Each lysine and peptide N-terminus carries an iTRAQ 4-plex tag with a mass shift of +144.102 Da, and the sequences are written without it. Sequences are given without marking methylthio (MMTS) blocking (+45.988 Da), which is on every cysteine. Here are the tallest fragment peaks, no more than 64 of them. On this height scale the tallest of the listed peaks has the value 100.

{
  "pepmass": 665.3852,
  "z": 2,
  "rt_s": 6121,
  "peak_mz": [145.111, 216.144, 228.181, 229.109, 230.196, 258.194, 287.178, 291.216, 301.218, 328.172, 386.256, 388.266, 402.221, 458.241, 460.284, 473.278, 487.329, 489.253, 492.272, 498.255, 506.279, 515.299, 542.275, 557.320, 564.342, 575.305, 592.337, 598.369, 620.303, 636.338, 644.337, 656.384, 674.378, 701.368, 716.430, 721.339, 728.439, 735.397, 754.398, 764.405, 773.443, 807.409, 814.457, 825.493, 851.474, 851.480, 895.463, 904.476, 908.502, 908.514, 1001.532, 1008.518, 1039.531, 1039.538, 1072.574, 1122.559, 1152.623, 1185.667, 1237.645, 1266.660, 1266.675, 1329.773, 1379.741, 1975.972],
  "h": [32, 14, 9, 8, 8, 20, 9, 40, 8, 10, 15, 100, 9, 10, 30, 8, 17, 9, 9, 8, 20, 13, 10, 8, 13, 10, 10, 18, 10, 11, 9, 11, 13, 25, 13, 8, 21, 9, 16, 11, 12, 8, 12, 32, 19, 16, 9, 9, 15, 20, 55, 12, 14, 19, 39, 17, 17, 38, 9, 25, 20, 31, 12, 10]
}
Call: LAPMVVDVSVR
Assignment confidence: 99%
Molecular formula: C56[13C]3H104N15[15N]O16S; Backbone bonds with an ion: 7 of 10; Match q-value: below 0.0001; Protein's organism: Acidithiobacillus ferrooxidans; Precursor neutral mass: 1328.756 Da; Order not shown by the fragments: V8-R11
Ions assigned: 460.284 is y4+; 575.305 is y5+; 674.378 is y6+; 773.443 is y7+; 904.476 is y8+; 1001.532 is y9+; 1072.574 is y10+; 258.194 is b1+; 557.320 is b4+; 656.384 is b5+; 492.272 is y9-H2O++; 230.196 is a1+

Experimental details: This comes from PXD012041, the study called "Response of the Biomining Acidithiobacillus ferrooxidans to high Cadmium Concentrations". The biological material was derived from Acidithiobacillus ferrooxidans ATCC 53993. Protease: trypsin. Instrument used: TripleTOF 5600.